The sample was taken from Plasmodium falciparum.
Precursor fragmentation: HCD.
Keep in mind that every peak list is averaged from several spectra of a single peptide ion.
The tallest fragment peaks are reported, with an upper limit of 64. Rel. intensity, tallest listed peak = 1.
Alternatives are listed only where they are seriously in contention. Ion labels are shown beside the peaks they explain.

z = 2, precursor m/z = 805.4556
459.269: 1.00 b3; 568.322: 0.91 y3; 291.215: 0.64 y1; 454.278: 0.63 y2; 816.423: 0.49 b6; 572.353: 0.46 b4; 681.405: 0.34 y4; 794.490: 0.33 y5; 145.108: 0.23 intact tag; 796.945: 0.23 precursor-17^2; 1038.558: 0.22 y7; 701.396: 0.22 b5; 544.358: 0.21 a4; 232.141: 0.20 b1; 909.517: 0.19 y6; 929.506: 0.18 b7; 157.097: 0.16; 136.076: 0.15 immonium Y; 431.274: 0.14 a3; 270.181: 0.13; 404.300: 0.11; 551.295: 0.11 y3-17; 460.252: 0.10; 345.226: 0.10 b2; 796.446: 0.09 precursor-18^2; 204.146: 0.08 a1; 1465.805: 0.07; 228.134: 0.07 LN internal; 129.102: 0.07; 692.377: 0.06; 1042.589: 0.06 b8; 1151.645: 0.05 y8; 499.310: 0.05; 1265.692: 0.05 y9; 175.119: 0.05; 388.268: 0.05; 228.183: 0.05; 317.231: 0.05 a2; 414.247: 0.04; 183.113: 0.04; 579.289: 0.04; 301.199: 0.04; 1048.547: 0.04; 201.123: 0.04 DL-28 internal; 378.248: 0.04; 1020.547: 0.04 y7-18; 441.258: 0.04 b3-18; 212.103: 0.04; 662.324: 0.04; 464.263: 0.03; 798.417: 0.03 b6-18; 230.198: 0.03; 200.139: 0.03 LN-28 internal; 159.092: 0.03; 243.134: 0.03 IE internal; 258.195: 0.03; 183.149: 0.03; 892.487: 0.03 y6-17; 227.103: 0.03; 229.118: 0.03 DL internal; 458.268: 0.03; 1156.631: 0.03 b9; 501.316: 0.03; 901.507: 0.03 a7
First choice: [iTRAQ4plex]-SLNIEDLINYK[iTRAQ4plex]
Match probability: 0.99
Molecular formula: C67[13C]6H120N16[15N]2O22 | Intensity explained: 84% | Cleavages seen: 10 of 10